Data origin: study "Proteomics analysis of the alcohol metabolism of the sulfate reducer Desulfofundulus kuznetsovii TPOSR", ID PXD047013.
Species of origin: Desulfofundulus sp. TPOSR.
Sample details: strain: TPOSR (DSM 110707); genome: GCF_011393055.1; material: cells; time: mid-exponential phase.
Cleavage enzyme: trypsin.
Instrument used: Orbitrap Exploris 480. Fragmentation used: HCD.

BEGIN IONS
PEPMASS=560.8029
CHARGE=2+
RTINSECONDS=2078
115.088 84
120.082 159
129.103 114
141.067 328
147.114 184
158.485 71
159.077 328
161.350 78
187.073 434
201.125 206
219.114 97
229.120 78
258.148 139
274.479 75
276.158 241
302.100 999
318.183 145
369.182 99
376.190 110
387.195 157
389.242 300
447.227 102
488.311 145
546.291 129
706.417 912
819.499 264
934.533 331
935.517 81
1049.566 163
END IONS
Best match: ADDLFAVIEK
Reliability: confident
Molecular formula: C51H81N11O17; Theoretical neutral mass: 1119.5812 Da; Precursor mass error: +9.0 ppm; Explained intensity: 83%; Bonds covered: 8 of 9; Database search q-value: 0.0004; Protein: Phosphomethylpyrimidine synthase (thiC, A0A1M6JLY2); Residues: 142-151; Observed mass: 1119.591 Da; Termini: one end was not made by the enzyme; Order not fixed by the main ion series: F5-A6
Peak labels:
302.100  b3+
706.417  y6+
187.073  b2+
934.533  y8+
159.077  a2+
389.242  y3+
819.499  y7+
276.158  y2+
201.125  int(DL-CO)
147.114  y1+
1049.566  y9+
120.082  Imm-F
318.183  int(FAV)
488.311  y4+
258.148  y2-H2O+
129.103  y1-H2O+
376.190  int(DLF)
447.227  int(DLFA)
219.114  int(FA)
229.120  int(DL)